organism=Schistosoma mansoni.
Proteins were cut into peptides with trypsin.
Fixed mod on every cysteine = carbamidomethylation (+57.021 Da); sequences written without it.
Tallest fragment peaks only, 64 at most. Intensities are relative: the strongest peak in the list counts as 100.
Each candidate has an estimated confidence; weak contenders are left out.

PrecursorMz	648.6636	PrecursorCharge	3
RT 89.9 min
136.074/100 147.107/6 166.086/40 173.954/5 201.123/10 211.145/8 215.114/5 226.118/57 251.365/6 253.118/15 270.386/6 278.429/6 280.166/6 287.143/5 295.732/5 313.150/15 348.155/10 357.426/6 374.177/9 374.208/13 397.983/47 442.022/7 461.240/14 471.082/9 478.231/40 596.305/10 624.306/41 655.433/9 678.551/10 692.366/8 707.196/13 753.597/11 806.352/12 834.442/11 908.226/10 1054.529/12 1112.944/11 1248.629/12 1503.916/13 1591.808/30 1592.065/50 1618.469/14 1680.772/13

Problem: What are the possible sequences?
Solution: SPYLYPLYGLGELPQSF
Est. probability: 99%

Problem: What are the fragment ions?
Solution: 136.074 (Imm-Y); 166.086 (y(1)); 253.118 (y(2)); 313.150 (internal PQS); 348.155 (b(3)); 374.208 (internal PYL); 461.240 (b(4)); 478.231 (y(4)); 596.305 (a(5)); 624.306 (b(5)); 834.442 (b(7)); 1054.529 (b(9))

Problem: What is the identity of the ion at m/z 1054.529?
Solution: The ion b(9) gives the peak at m/z 1054.529; it corresponds to the first 9 residues (SPYLYPLYG), charge 1+.